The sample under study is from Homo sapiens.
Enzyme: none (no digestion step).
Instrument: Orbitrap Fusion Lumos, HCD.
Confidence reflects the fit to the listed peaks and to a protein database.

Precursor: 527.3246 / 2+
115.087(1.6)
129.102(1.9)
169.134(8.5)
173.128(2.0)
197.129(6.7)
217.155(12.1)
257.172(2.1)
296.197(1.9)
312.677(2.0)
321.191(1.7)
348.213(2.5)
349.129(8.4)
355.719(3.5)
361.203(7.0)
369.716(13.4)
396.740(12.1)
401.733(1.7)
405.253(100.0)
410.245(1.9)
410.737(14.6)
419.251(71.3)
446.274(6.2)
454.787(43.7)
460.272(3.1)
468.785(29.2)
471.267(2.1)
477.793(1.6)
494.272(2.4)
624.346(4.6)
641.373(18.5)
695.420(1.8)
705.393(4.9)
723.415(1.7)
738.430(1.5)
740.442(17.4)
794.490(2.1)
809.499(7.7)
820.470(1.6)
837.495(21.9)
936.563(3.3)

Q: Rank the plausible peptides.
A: IRKENPVVV
Assignment confidence: 99%
Alternatives: none close

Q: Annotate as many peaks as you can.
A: 169.13 = int(PV-CO), 197.13 = int(PV), 217.16 = y2, 296.20 = int(PVV), 312.68 = b5-NH3^2+, 321.19 = b5^2+, 361.20 = b6-NH3^2+, 369.72 = b6^2+, 410.25 = b7-H2O^2+, 410.74 = b7-NH3^2+, 419.25 = b7^2+, 460.27 = b8-NH3^2+, 468.79 = b8^2+, 624.35 = b5-NH3, 641.37 = b5, 738.43 = b6, 809.50 = a7, 820.47 = b7-NH3, 837.50 = b7, 936.56 = b8

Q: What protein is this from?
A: AN1-type zinc finger protein 5 (ZFAND5, O76080), residues 198 to 206; it is shared, with other genes numbering 1.

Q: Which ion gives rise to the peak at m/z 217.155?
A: The peak at m/z 217.155 is assigned to y2, which represents the last 2 residues (VV), charge 1+.

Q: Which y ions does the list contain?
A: y2.

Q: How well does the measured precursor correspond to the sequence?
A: A theoretical m/z of 527.3244 puts the error at +0.4 ppm.